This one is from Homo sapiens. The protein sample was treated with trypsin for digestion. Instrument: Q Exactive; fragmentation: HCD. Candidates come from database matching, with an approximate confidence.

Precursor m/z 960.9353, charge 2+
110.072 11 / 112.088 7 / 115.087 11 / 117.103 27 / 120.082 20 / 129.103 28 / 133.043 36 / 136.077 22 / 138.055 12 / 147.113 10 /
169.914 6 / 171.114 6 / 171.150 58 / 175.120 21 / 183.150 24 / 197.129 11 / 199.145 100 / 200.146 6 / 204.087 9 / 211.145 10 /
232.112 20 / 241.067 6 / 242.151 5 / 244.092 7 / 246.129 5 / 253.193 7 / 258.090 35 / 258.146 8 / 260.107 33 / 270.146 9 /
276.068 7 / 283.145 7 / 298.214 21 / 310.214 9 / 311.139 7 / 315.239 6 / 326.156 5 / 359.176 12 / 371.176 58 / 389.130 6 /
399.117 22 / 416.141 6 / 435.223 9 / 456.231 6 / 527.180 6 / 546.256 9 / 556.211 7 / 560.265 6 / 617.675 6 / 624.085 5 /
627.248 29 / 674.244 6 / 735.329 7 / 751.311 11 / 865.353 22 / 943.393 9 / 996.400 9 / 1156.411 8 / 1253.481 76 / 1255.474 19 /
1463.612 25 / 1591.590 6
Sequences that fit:
  VVVC[Carbamidomethyl]PLPC[Carbamidomethyl]MNGGQC[Carbamidomethyl]SSR [0.99]
Modified residues: carbamidomethylation on C4, carbamidomethylation on C8 and carbamidomethylation on C14; Elemental formula: C76H129N25O25S4; Cleavages seen: 9 of 16; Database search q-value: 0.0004; Species: Homo sapiens; Observed mass: 1919.856 Da; Stretches of unproven order: P5-L6, G11-S16
Fragment assignments:
110.072 11 "unknown" / 112.088 7 "imm R-NH3" / 115.087 11 "unknown" / 117.103 27 "unknown" / 120.082 20 "unknown" / 129.103 28 "unknown" / 133.043 36 "imm C(cam)" / 136.077 22 "unknown" / 138.055 12 "unknown" / 147.113 10 "unknown" /
169.914 6 "unknown" / 171.114 6 "unknown" / 171.150 58 "a2" / 175.120 21 "y1" / 183.150 24 "unknown" / 197.129 11 "unknown" / 199.145 100 "b2" / 200.146 6 "b2 isotope" / 204.087 9 "unknown" / 211.145 10 "unknown" /
232.112 20 "unknown" / 241.067 6 "unknown" / 242.151 5 "unknown" / 244.092 7 "unknown" / 246.129 5 "unknown" / 253.193 7 "unknown" / 258.090 35 "unknown" / 258.146 8 "unknown" / 260.107 33 "unknown" / 270.146 9 "unknown" /
276.068 7 "unknown" / 283.145 7 "unknown" / 298.214 21 "b3" / 310.214 9 "unknown" / 311.139 7 "unknown" / 315.239 6 "unknown" / 326.156 5 "unknown" / 359.176 12 "internal VVC[Carbamidomethyl]" / 371.176 58 "internal C[Carbamidomethyl]PL" / 389.130 6 "internal PC[Carbamidomethyl]M" /
399.117 22 "unknown" / 416.141 6 "unknown" / 435.223 9 "unknown" / 456.231 6 "unknown" / 527.180 6 "unknown" / 546.256 9 "unknown" / 556.211 7 "unknown" / 560.265 6 "unknown" / 617.675 6 "unknown" / 624.085 5 "unknown" /
627.248 29 "y11(2+)" / 674.244 6 "unknown" / 735.329 7 "unknown" / 751.311 11 "y7" / 865.353 22 "y8" / 943.393 9 "unknown" / 996.400 9 "y9" / 1156.411 8 "y10" / 1253.481 76 "y11" / 1255.474 19 "unknown" /
1463.612 25 "y13" / 1591.590 6 "unknown"